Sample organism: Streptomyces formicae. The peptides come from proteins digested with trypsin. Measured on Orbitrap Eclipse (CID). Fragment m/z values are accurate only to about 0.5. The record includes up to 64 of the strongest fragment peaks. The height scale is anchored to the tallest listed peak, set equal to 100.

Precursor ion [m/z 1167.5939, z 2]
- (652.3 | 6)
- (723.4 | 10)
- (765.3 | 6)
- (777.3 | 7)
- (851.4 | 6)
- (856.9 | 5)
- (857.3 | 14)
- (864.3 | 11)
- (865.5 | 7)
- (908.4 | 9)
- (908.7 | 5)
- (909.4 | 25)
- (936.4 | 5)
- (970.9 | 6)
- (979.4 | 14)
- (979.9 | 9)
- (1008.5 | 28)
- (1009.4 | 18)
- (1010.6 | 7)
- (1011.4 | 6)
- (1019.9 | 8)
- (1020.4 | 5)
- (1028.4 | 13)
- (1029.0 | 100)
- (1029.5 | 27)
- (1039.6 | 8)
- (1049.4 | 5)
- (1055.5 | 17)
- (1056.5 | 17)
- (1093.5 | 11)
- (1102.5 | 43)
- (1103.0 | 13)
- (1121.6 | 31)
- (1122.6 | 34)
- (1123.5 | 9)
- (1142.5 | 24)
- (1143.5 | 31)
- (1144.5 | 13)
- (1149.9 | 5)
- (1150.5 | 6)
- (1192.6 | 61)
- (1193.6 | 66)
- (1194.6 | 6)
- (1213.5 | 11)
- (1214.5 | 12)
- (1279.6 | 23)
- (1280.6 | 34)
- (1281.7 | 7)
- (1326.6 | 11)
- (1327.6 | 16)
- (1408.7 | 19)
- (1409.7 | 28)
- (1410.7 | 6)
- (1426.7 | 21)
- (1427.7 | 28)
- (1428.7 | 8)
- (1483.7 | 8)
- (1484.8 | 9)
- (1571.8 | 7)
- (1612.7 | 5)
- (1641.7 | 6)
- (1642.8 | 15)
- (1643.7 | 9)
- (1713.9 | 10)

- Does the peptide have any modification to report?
  Yes. The peptide carries the following: a TMTpro tag on the N-terminus.

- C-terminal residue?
  L/I = leucine or isoleucine.

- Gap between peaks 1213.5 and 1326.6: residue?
  For a gap of 113.1, the match is leucine or isoleucine (L/I), with residue mass 113.1.

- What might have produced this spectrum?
  [+304.2071]-EFAAGEVLASFGSAADEVFL (confidence 0.99)

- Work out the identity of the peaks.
  1192.6 = b9, 1121.6 = b8, 1008.5 = b7, 909.4 = b6, 1142.5 = y11, 1279.6 = b10, 1426.7 = b11, 1408.7 = b11-18, 1009.4 = b7 isotope, 1055.5 = y10, 1326.6 = y13, 1213.5 = y12, 723.4 = b4, 908.4 = y9, 1484.8 = b12 isotope, 1483.7 = b12, 652.3 = b3, 1641.7 = b14, 851.4 = y8

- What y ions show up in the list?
  y8, y9, y10, y11, y12 and y13.